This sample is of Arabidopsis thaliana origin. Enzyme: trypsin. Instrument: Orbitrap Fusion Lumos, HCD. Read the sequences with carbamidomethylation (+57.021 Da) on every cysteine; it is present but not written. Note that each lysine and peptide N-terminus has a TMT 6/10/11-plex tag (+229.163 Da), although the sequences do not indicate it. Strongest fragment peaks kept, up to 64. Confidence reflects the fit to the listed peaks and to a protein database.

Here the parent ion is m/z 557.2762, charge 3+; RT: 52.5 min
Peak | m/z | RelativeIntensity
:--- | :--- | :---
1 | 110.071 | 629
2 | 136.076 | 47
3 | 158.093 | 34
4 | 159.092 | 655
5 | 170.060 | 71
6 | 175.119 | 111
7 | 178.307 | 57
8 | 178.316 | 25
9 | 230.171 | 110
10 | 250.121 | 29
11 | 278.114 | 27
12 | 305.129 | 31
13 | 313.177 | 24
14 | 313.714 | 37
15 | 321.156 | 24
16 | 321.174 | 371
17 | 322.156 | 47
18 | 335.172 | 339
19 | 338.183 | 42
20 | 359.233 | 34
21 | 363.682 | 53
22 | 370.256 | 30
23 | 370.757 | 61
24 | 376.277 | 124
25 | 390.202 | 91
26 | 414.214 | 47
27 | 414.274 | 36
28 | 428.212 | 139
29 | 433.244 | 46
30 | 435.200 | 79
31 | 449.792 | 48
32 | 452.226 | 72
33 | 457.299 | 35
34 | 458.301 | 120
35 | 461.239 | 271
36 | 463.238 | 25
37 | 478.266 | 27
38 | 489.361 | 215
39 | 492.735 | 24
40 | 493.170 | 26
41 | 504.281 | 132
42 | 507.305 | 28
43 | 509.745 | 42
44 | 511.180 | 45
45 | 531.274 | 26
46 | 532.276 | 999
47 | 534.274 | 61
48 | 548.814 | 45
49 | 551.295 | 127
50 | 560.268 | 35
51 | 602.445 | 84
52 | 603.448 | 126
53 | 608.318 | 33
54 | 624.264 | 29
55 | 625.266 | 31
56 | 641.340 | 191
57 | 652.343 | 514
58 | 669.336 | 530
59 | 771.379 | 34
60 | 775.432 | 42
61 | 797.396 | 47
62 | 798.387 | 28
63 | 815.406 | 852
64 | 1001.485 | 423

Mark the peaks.
| m/z | ion |
|---|---|
| 175.119 | y1 +R |
| 338.183 | y2 +Y |
| 452.226 | y3 +N |
| 551.295 | y4 +V |
| 652.343 | y5 +T |
| 815.406 | y6 +Y |
| 1001.485 | y7 +W |
| 390.202 | b1 +C |
| 461.239 | b2 +A |
| 532.276 | b3 +A |
| 669.336 | b4 +H |
| 335.172 | b4(2+) |
| 428.212 | b5(2+) +W |
| 509.745 | b6(2+) +Y |
| 560.268 | b7(2+) +T |
| 158.093 | y1-17 |
| 321.156 | y2-17 |
| 435.200 | y3-17 |
| 534.274 | y4-17 |
| 797.396 | y6-18 |
| 798.387 | y6-17 |
| 492.735 | y7-17(2+) |
| 433.244 | a2 |
| 504.281 | a3 |
| 641.340 | a4 |
| 250.121 | internal-NY-28 |
| 278.114 | internal-NY |
| 110.071 | immonium H |
| 136.076 | immonium Y |
| 159.092 | immonium W |
| 230.171 | intact tag |

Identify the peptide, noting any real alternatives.
CAAHWYTVNYR (prob. 99%)

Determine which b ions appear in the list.
b1, b2, b3, b4, b5, b6 and b7.

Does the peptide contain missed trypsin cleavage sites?
No site was missed.

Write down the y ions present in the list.
y1, y2, y3, y4, y5, y6 and y7.

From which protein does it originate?
GDP-mannose 4,6 dehydratase 2 (MUR1, P93031), residues 190 to 200 (shared; other genes: 3).